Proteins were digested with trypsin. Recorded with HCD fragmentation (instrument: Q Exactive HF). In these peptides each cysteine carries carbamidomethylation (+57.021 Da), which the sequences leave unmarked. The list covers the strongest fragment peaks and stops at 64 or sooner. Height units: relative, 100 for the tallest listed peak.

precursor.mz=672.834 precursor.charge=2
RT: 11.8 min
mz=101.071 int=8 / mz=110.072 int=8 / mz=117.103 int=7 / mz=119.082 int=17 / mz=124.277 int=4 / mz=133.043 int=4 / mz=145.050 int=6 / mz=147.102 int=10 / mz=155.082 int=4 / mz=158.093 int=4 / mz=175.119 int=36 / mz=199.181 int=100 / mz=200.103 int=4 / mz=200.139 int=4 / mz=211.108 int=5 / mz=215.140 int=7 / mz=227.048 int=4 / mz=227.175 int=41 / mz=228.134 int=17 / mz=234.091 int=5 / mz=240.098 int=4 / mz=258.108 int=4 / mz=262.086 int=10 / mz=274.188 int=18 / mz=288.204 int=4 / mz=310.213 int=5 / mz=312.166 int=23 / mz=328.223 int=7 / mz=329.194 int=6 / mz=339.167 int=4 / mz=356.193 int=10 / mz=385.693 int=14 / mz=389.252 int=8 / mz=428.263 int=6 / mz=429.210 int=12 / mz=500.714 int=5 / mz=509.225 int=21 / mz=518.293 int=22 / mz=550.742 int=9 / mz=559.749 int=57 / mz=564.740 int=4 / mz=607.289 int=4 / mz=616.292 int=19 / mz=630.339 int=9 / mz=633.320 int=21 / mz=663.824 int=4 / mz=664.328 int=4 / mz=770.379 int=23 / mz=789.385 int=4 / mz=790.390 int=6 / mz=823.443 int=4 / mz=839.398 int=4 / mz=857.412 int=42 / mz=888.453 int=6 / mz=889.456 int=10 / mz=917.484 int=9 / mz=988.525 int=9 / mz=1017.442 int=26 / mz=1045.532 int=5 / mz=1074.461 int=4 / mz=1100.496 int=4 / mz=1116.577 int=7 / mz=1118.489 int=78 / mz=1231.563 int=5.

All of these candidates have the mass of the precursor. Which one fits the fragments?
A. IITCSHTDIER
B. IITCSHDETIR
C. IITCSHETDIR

Answer: B, IITCSHDETIR.

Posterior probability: 0.99
Peak identities: immonium H (110.072), immonium C(cam) (133.043), y1-NH3 (158.093), y1 (175.119), a2 (199.181), IT internal (215.140), b2 (227.175), TC-CO internal (234.091), TC internal (262.086), y2 (288.204), b3-H2O (310.213), b3 (328.223), y6²⁺ (385.693), y3 (389.252), y7²⁺ (429.210), y8-NH3²⁺ (500.714), y8²⁺ (509.225), y4 (518.293), y9-H2O²⁺ (550.742), y9²⁺ (559.749), y10-H2O²⁺ (607.289), y10²⁺ (616.292), y5 (633.320), precursor-H2O²⁺ (663.824), precursor-H2O²⁺ iso1 (664.328), y6 (770.379), y7-H2O (839.398), y7 (857.412), y8 (1017.442), y9 (1118.489), y10 (1231.563)